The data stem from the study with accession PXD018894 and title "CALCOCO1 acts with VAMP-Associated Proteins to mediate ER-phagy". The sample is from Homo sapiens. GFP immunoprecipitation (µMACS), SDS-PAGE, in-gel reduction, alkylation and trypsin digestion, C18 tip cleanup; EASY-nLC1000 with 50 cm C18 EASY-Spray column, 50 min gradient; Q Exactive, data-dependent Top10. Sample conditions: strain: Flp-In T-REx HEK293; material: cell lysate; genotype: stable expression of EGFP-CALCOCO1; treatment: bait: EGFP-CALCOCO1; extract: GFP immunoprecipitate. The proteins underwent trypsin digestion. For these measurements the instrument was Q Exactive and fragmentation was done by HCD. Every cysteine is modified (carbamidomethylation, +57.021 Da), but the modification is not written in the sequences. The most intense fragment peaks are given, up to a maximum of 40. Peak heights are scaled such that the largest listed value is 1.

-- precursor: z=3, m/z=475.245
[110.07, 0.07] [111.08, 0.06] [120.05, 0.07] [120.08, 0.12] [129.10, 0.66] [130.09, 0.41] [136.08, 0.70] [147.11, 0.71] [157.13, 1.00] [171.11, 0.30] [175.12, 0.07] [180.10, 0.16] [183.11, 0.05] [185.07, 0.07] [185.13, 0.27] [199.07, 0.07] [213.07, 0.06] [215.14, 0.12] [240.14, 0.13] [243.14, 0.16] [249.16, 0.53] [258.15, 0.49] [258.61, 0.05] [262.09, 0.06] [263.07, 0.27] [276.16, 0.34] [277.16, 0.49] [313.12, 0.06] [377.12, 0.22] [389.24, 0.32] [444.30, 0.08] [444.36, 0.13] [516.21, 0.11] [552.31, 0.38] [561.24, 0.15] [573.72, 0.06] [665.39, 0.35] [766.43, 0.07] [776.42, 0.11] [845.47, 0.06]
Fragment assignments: 129.10 is y1-H2O, 130.09 is y1-NH3, 136.08 is imm Y, 147.11 is y1, 157.13 is a2, 185.13 is b2, 215.14 is int TL, 243.14 is int LE, 249.16 is int LY-CO, 258.15 is y2-H2O, 263.07 is int M(+15.99)D, 276.16 is y2, 277.16 is int LY, 377.12 is int M(+15.99)DN, 389.24 is y3, 552.31 is y4, 561.24 is b5, 665.39 is y5, 766.43 is y6, 845.47 is y7-H2O
Hits:
1. ALM(+15.99)DNPTLYLEK [0.99]
Modified residues: oxidation on M3 | Elemental formula: C63H102N14O21S | Backbone bonds with an ion: 8 of 11 | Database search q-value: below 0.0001 | From protein: Transcription initiation factor TFIID subunit 6 (TAF6, P49848) | Residues: 288-299 | Residues the ladder does not order: A1-L2, M3-N5